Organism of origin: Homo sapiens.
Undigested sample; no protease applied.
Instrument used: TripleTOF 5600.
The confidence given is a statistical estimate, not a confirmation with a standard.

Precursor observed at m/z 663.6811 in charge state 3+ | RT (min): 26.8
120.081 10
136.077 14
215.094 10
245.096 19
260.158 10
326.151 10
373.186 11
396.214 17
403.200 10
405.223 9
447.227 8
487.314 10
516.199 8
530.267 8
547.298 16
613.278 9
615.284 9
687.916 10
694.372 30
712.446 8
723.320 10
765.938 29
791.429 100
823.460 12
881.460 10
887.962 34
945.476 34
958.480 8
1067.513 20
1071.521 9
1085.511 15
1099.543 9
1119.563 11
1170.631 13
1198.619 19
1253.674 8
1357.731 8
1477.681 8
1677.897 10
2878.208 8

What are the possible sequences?
  VDEDGVVRGASIPFQFRP (confidence 99%)

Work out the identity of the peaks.
547.298 -> y4, 694.372 -> y5, 791.429 -> y6, 396.214 -> y6^2+, 765.938 -> y14^2+, 823.460 -> y15^2+, 887.962 -> y16^2+, 945.476 -> y17^2+, 516.199 -> b5, 1085.511 -> b11, 1198.619 -> b12, 530.267 -> y4-NH3, 1357.731 -> y12-NH3, 1067.513 -> b11-H2O, 120.081 -> imm. F